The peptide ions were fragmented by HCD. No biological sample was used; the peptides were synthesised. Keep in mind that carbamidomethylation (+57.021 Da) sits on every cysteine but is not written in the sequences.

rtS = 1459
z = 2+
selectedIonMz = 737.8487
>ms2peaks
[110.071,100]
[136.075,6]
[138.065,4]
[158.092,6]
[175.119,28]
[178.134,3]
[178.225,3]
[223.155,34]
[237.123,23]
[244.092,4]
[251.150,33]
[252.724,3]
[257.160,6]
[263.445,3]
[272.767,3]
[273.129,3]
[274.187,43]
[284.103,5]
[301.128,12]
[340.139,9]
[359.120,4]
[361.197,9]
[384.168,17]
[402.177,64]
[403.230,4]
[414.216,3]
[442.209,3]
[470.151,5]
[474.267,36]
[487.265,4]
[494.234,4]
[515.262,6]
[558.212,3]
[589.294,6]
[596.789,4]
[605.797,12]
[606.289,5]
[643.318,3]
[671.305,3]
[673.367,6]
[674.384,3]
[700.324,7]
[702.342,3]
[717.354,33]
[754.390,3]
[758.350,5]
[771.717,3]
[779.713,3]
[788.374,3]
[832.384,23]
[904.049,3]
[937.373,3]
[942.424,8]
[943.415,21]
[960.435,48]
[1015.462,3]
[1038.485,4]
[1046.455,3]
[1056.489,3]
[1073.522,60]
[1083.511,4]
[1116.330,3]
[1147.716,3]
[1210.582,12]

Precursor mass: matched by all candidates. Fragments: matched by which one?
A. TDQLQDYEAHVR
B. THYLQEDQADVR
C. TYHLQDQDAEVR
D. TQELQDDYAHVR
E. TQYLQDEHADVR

C.

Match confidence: 99%
Annotated peaks: 175.12 -> y_1+; 274.19 -> y_2+; 403.23 -> y_3+; 474.27 -> y_4+; 589.29 -> y_5+; 717.35 -> y_6+; 832.38 -> y_7+; 960.44 -> y_8+; 1073.52 -> y_9+; 1210.58 -> y_10+; 605.80 -> y_10++; 402.18 -> b_3+; 515.26 -> b_4+; 643.32 -> b_5+; 758.35 -> b_6+; 158.09 -> y_1-NH3+; 257.16 -> y_2-NH3+; 700.32 -> y_6-NH3+; 942.42 -> y_8-H2O+; 943.42 -> y_8-NH3+; 1056.49 -> y_9-NH3+; 596.79 -> y_10-H2O++; 384.17 -> b_3-H2O+; 237.12 -> a_2+; 487.27 -> a_4+; 223.16 -> int. HL-CO; 244.09 -> int. QD; 251.15 -> int. HL; 301.13 -> int. YH; 359.12 -> int. DQD; 414.22 -> int. YHL; 494.23 -> int. HLQD; 110.07 -> Imm-H; 136.08 -> Imm-Y